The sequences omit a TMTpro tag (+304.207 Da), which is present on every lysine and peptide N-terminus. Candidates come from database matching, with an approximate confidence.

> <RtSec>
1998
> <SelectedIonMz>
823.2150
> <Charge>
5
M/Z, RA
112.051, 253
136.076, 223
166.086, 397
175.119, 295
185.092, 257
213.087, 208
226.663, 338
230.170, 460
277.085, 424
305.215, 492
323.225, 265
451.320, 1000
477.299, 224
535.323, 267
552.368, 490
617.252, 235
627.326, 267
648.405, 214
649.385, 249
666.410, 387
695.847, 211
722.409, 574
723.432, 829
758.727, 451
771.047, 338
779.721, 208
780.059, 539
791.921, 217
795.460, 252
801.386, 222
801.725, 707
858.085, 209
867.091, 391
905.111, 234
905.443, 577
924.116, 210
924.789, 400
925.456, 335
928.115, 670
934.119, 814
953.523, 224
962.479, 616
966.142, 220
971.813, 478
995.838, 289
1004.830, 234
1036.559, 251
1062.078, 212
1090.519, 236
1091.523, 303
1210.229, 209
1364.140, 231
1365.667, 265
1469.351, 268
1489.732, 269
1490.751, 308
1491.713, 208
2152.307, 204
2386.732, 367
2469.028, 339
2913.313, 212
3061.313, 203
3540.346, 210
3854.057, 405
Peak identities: 451.320 is y1, 552.368 is y2, 666.410 is y3, 723.432 is y4, 953.523 is y6, 477.299 is b2, 627.326 is b9^2, 867.091 is b22^3, 905.111 is b23^3, 934.119 is b24^3, 971.813 is b25^3, 1004.830 is b26^3, 648.405 is y3-H2O, 649.385 is y3-NH3, 1036.559 is y7-CH4SO, 1091.523 is b18-NH3^2, 136.076 is immonium Y, 305.215 is intact tag, 905.443 is b23^3 isotope
Best match: TAPSGSEYRHPGASDRPQPTAMNSIVM(+15.99)ETGNTK (confidence 0.55); TAPSGSEYRHPGASDRPQPTAM(+15.99)NSIVMETGNTK (confidence 0.30)
Too few site-determining ions to place the modification firmly.
Measured neutral mass: 4111.039 Da

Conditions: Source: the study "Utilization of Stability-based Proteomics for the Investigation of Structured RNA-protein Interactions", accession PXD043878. Material from Homo sapiens was analysed. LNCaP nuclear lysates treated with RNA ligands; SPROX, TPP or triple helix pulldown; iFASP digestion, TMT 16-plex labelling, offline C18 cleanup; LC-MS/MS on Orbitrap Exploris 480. Sample conditions: strain: LNCaP; material: nuclear lysate. The peptides come from proteins digested with trypsin. MS instrument: Orbitrap Exploris 480 | fragmentation: HCD.